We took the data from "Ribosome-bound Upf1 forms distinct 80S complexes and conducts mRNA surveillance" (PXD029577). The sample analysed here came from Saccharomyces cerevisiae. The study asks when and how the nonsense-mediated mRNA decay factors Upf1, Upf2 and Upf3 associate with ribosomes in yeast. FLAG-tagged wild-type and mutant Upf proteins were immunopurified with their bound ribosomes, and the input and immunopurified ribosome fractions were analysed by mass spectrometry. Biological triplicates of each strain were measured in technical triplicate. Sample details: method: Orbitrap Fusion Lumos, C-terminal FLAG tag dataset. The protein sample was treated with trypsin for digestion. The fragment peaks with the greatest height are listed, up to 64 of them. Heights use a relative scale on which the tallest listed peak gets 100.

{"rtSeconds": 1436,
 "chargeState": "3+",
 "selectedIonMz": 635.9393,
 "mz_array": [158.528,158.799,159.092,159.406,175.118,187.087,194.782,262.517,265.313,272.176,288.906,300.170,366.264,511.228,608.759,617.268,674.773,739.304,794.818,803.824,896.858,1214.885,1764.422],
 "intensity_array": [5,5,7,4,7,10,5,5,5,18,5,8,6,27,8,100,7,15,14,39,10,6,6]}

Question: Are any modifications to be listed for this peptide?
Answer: Yep: carbamidomethylation on C11.

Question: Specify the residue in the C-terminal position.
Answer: Arginine (R)

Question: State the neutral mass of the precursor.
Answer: 1904.796 Da. Working: subtract the proton mass 1.00728 from the m/z, then multiply by 3.

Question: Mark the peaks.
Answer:
ion	m/z
Imm-W	159.092
y1	175.118
a2	272.176
b2	300.170
y8^2+	511.228
y10-NH3^2+	608.759
y10^2+	617.268
y11^2+	674.773
y12^2+	739.304
y13-H2O^2+	794.818
y13^2+	803.824
y14^2+	896.858

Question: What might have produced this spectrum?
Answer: LWEEDPDQEEC[Carbamidomethyl]SGRR
Reliability: 99%

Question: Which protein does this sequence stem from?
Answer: Nucleoporin SEH1 (SEH1, P53011), residues 83 to 97.

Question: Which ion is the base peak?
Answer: The peak at m/z 617.268 is assigned to y10^2+, which represents the last 10 residues (PDQEECSGRR), charge 2+.

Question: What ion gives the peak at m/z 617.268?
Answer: m/z 617.268 is labelled y10^2+, which refers to the last 10 residues (PDQEECSGRR), charge 2+.